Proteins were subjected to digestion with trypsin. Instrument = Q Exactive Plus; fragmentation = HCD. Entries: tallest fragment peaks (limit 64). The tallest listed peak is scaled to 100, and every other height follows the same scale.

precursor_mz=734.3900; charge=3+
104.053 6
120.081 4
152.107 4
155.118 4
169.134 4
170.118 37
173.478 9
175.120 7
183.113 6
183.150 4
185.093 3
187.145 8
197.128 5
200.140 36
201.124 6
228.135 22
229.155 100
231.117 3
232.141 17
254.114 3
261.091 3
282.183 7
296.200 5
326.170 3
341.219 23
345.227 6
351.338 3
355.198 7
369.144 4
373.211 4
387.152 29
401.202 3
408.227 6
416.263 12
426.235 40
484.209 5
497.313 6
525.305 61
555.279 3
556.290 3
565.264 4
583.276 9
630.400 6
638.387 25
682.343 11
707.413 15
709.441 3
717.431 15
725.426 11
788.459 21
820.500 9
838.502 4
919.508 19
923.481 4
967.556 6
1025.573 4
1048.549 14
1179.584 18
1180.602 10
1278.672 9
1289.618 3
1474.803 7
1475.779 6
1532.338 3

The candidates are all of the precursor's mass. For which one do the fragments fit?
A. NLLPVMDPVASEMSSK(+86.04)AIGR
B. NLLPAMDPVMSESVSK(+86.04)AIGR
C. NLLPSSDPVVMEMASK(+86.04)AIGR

C; NLLPSSDPVVMEMASK(+86.04)AIGR.

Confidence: 90%
Marked peaks: 104.053 is imm M, 169.134 is PV-28 internal, 175.120 is y1, 185.093 is PS internal, 197.128 is PV internal, 200.140 is a2, 228.135 is b2, 231.117 is VM internal, 232.141 is y2, 261.091 is ME internal, 296.200 is PVV internal, 341.219 is b3, 345.227 is y3, 355.198 is ASK(+86.04)-18 internal, 373.211 is ASK(+86.04) internal, 387.152 is PSSD internal, 416.263 is y4, 497.313 is a5, 525.305 is b5, 583.276 is PSSDPV internal, 630.400 is y5, 717.431 is y6, 788.459 is y7, 919.508 is y8, 923.481 is b9, 1048.549 is y9, 1179.584 is y10, 1278.672 is y11, 1474.803 is y13